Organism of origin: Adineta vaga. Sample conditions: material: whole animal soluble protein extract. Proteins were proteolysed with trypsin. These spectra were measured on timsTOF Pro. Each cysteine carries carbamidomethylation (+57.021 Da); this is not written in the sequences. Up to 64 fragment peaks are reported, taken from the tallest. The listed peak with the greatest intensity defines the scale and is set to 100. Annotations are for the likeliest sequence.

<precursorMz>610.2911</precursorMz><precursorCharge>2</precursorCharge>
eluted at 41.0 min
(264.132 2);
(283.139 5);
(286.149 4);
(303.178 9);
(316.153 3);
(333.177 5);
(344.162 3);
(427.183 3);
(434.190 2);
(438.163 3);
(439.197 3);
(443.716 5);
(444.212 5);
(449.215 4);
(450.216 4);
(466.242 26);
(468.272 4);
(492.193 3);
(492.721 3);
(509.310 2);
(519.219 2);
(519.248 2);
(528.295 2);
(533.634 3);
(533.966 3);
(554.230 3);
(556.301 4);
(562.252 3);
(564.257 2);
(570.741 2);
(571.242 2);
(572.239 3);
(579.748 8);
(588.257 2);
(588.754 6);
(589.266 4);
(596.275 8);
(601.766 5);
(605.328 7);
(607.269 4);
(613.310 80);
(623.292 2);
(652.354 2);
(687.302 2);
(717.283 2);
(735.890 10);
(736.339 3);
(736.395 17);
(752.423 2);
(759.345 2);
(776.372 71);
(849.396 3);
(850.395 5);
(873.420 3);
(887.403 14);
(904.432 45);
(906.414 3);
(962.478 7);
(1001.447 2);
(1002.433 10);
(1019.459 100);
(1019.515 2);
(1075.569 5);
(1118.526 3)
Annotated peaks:
- y3 +GAR, 303.18
- y4 +Y, 466.24
- y5 +F, 613.31
- y6 +Y, 776.37
- y7 +Q, 904.43
- y8 +D, 1019.46
- y9 +V, 1118.53
- b3 +TVD, 316.15
- b4 +Q, 444.21
- b5 +Y, 607.27
- y3-NH3, 286.15
- y4-NH3, 449.22
- y5-NH3, 596.28
- y6-NH3, 759.35
- y7-NH3, 887.40
- y8-H2O, 1001.45
- y8-NH3, 1002.43
- b4-NH3, 427.18
- b5-H2O, 589.27
- b6-H2O, 736.34
- int. QYF, 439.20
Putative peptide: TVDQYFYGAR
Conf.: 99%
Modified residues: none
Molecular formula: C56H78N14O17
Error: +0.6 ppm
Explained intensity: 71%
Bond coverage: 7 of 9
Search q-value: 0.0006
Neutral mass: 1218.568 Da
Order not fixed by the main ion series: G8-R10